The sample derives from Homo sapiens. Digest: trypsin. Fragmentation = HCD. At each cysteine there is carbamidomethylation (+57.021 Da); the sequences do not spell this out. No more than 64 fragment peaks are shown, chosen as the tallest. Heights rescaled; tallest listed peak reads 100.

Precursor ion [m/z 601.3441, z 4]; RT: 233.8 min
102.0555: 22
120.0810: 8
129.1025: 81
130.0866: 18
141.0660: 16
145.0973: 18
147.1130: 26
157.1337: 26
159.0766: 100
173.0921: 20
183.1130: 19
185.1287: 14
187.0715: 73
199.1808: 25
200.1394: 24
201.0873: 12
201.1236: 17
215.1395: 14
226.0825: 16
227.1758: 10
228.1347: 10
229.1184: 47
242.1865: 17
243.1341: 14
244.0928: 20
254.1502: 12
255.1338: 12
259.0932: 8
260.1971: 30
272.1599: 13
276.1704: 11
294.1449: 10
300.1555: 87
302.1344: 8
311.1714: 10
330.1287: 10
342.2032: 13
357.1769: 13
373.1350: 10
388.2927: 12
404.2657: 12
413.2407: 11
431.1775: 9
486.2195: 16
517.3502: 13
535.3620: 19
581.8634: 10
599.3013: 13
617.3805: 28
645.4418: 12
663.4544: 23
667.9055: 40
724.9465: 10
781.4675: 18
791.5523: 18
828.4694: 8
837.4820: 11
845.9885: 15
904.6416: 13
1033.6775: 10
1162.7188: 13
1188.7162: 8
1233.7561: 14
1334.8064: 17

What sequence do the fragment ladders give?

Charge 4+ and m/z 601.3441 put the neutral mass of the precursor at 2401.347 Da.

Beginning at water plus a proton (19.018), read the y ions from the C-terminus:
y1 147.1130: +128.0952 = K
y2 260.1971: +113.0841 = L/I
y3 388.2927: +128.0956 = K
y4 535.3620: +147.0693 = F
y5 663.4544: +128.0924 = K
y6 791.5523: +128.0979 = K
y7 904.6416: +113.0893 = L/I
y8 1033.6775: +129.0359 = E
y9 1162.7188: +129.0413 = E
y10 1233.7561: +71.0373 = A
y11 1334.8064: +101.0503 = T
The last y ion falls 1067.55 short of MH+, which corresponds to a gap, not read here

Series: b; read from: N-terminus; start: a proton (1.007):
b? 187.0715: +186.0642 = possibly W, or A + D, or E + G (order not shown)
b? 300.1555: +113.0840 = L/I
b? 413.2407: +113.0852 = L/I
b? 599.3013: +186.0606 = possibly W, or A + D, or E + G (order not shown)

Across the two ladders, b 599.3013 to the complement of y 1334.8064: 469.25 = a gap, not read here

Partial sequence: <gap 186.0642>LL<gap 186.0606><gap 469.25>TAEELKKFKLK. Read L as L or I.

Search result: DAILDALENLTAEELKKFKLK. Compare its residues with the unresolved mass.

DA accounts for the 186.0642 gap (calc. 186.064).
DA accounts for the 186.0606 gap (calc. 186.064).
LENL accounts for the 469.25 gap (calc. 469.254).
Peptide mass: 2401.347 Da (calculated).

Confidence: 99%
Peak assignments:
- 102.0555: imm(E)
- 120.0810: imm(F)
- 129.1025: y1-H2O
- 130.0866: y1-NH3
- 145.0973: TA-CO internal
- 147.1130: y1
- 157.1337: AI-CO internal
- 159.0766: a2
- 173.0921: TA internal
- 185.1287: AI internal
- 187.0715: b2
- 199.1808: IL-CO internal
- 200.1394: NL-CO internal
- 201.0873: AE internal
- 201.1236: LD-CO internal
- 215.1395: LT internal
- 226.0825: EN-H2O internal
- 227.1758: IL internal
- 228.1347: NL internal
- 229.1184: LD internal
- 242.1865: y2-H2O
- 243.1341: LE internal
- 244.0928: EN internal
- 259.0932: EE internal
- 260.1971: y2
- 272.1599: a3
- 276.1704: KF internal
- 300.1555: b3
- 302.1344: TAE internal
- 330.1287: AEE internal
- 342.2032: ILD internal
- 357.1769: LEN internal
- 388.2927: y3
- 404.2657: KKF internal
- 413.2407: b4
- 431.1775: TAEE internal
- 517.3502: y4-H2O
- 535.3620: y4
- 581.8634: y9 2+
- 599.3013: b6
- 617.3805: y10 2+
- 663.4544: y5
- 667.9055: y11 2+
- 781.4675: y13 2+
- 791.5523: y6
- 837.4820: y14-NH3 2+
- 845.9885: y14 2+
- 904.6416: y7
- 1033.6775: y8
- 1162.7188: y9
- 1233.7561: y10
- 1334.8064: y11